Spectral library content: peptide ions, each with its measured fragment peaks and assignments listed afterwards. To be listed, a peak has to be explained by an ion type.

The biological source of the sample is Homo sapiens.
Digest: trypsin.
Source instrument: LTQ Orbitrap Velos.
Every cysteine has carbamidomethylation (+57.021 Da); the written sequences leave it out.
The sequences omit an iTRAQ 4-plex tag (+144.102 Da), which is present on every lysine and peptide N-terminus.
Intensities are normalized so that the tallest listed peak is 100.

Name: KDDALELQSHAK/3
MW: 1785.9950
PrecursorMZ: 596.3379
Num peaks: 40
110.072 19 Imm-H
145.108 8 cleaved tag
197.104 4 int(SH-CO)
225.099 7 int(SH)
242.151 5 int(LQ)
250.160 29 y3 2+
266.672 7 b2 2+
291.216 36 y1
293.677 9 y4 2+
324.186 16 b3 2+
348.700 3 y5-H2O 2+
349.194 5 y5-NH3 2+
359.704 23 b4 2+
362.254 49 y2
414.248 14 y6 2+
416.246 34 b5 2+
469.767 3 y7-H2O 2+
478.769 3 y7 2+
480.768 100 b6 2+
499.313 40 y3
532.337 10 b2
537.311 31 b7 2+
568.336 5 y4-H2O
586.346 64 y4
590.338 13 prec-H2O 3+
590.670 20 prec-NH3 3+
601.341 14 b8 2+
635.851 4 b9-H2O 2+
644.858 5 b9 2+
647.363 24 b3
696.393 7 y5-H2O
697.380 19 y5-NH3
714.404 15 y5
718.401 22 b4
803.491 3 a5
827.491 10 y6
831.486 15 b5
960.528 19 b6
1073.613 6 b7
1201.671 4 b8
Estimated confidence: 99%

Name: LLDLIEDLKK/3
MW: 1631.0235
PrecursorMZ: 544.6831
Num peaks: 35
145.108 22 cleaved tag
199.181 7 int(LI-CO)
201.123 4 int(LD-CO)
227.175 3 int(LI)
229.119 5 int(LD)
230.198 6 a1
258.194 12 b1
282.209 4 y2 2+
291.215 34 y1
338.752 100 y3 2+
342.203 15 int(LDL)
371.278 4 b2
386.289 2 int(LK)
396.265 12 y4 2+
451.783 3 y5-H2O 2+
455.286 4 int(LDLI)
460.787 9 y5 2+
486.305 42 b3
517.329 13 y6 2+
538.679 4 prec-H2O 3+
539.020 2 prec-H2O 3+ isotope
563.412 9 y2
571.396 3 a4
573.870 25 y7 2+
599.389 25 b4
631.384 15 y8 2+
676.496 11 y3
687.927 22 y9 2+
712.474 6 b5
791.522 10 y4
841.516 3 b6
902.553 3 y5-H2O
920.565 10 y5
956.545 6 b7
1033.648 2 y6
Estimated confidence: 99%

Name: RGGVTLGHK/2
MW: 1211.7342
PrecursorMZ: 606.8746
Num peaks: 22
110.071 21 Imm-H
145.108 15 cleaved tag
167.093 6 int(GH-CO)
195.088 3 int(GH)
291.216 100 y1
398.228 14 b3-NH3
428.276 27 y2
485.298 26 y3
497.298 20 b4-NH3
587.377 3 a5
597.361 8 b5-H2O
615.372 4 b5
699.429 9 y5
700.461 12 a6
711.428 7 b6-NH3
728.456 5 b6
757.484 7 a7
768.449 11 b7-NH3
785.477 13 b7
894.541 19 a8
912.543 7 y8
922.539 6 b8
Estimated confidence: 99%

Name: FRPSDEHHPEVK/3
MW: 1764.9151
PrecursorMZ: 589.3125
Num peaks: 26
110.072 68 Imm-H
145.109 6 cleaved tag
199.109 3 int(PE-CO)
227.104 7 int(PE)
235.120 3 int(HP)
267.111 4 int(EH)
275.127 4 int(HH)
291.217 25 y1
308.695 14 y4 2+
368.220 10 y5-H2O 2+
377.225 8 y5 2+
390.287 27 y2
438.723 4 b6 2+
448.281 5 b2
501.318 7 y3-H2O
507.253 10 b7 2+
519.330 12 y3
575.784 8 b8 2+
616.383 100 y4
730.369 3 b5-NH3
747.396 26 b5
848.446 3 a6
876.441 14 b6
985.504 5 a7
1013.500 18 b7
1150.559 3 b8
Estimated confidence: 99%

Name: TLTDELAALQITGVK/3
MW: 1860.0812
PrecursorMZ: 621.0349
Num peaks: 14
145.108 35 cleaved tag
246.156 9 b1
291.215 37 y1
390.287 8 y2
447.305 54 y3
548.354 100 y4
575.317 27 b4
661.436 51 y5
704.359 88 b5
772.469 21 y6-NH3
789.499 9 y6
817.444 58 b6
888.481 52 b7
959.520 37 b8
Estimated confidence: 99%

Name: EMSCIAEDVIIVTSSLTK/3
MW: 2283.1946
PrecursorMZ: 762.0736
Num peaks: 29
145.108 16 cleaved tag
185.165 14 int(VI-CO)
199.181 10 int(II-CO)
201.087 16 int(AE)
201.124 10 int(VT)
213.160 9 int(VI)
227.065 6 int(ED-H2O)
227.175 10 int(II)
245.076 23 int(ED)
291.215 99 y1
292.222 12 y1 isotope
314.210 6 int(IVT)
316.113 49 int(AED)
392.263 88 y2
505.347 40 y3
592.379 51 y4
634.244 9 b4-H2O
652.257 44 b4
679.411 84 y5
765.339 85 b5
780.459 100 y6
836.375 47 b6
861.522 9 y7-H2O
879.526 61 y7
965.422 15 b7
992.608 19 y8
1080.446 54 b8
1179.515 26 b9
1292.590 12 b10
Estimated confidence: 99%